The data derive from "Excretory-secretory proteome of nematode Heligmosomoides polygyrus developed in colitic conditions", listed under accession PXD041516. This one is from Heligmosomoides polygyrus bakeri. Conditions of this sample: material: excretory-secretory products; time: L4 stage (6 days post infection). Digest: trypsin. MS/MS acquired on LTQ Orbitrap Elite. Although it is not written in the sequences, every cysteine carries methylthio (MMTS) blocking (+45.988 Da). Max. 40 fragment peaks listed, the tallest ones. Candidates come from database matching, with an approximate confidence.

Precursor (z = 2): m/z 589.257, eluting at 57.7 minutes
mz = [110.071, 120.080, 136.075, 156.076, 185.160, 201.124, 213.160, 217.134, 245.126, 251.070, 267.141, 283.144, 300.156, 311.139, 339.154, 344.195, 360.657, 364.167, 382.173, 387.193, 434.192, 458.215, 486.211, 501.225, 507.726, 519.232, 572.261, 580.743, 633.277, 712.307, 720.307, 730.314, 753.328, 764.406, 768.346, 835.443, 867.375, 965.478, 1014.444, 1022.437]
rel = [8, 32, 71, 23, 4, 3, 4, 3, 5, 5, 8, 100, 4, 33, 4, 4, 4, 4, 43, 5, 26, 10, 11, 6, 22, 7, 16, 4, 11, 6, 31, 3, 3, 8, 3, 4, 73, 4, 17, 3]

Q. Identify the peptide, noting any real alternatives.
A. YFFSNHPEH - confident

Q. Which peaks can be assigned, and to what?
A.
110.071  imm. H
120.080  imm. F
136.075  imm. Y
156.076  y1
283.144  a2
311.139  b2
360.657  y6++
364.167  y3-H2O
382.173  y3
434.192  y7++
486.211  int(FSNH)
501.225  y4-H2O
507.726  y8++
519.232  y4
580.743  prec-NH3++
633.277  y5
720.307  y6
867.375  y7
1014.444  y8
1022.437  b8

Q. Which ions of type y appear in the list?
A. y1, y3, y4, y5, y6, y7 and y8.

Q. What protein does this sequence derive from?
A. GLOBIN domain-containing protein (HPBE_LOCUS15075, A0A183G1J6), residues 53 to 61.